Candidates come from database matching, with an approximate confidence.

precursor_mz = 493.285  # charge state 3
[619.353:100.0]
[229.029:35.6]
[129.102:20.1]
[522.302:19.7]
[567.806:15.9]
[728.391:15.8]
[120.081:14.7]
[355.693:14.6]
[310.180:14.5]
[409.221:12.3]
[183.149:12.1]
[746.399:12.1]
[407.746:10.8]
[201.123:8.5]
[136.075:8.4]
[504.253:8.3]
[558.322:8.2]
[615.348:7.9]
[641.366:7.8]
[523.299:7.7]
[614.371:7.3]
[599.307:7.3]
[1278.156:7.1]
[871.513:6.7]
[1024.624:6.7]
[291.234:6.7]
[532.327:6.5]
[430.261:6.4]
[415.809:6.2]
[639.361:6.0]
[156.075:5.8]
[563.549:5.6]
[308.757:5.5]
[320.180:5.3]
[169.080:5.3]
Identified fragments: 409.221 = y3 +FRS; 522.302 = y4 +L; 619.353 = y5 +P; 310.180 = y5^2; 430.261 = b4; 558.322 = b5 +Q; 746.399 = b7 +TS; 641.366 = b6-18; 728.391 = b7-18; 201.123 = internal VT; 120.081 = imm(F)
Top candidate: KVTTQTSLPLFRS (firm)
Formula: C66H112N18O20
Monoisotopic mass: 1476.8300 Da
Matched intensity: 49%
Cleavages seen: 6 of 12
Protein: Sorting nexin-1 (SNX1, Q13596)
Taxon: Homo sapiens
Observed mass: 1476.833 Da
Order not fixed by the main ion series: K1-T4, T6-S7, F11-S13

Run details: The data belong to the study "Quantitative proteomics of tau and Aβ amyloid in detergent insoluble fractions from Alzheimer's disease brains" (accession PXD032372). In terms of species, the sample is from Homo sapiens. Experimental condition: material: frontal cortex; clinical group: Alzheimer's disease. Cleavage enzyme: Lys-N. MS2 spectra: HCD, acquired on Orbitrap Eclipse.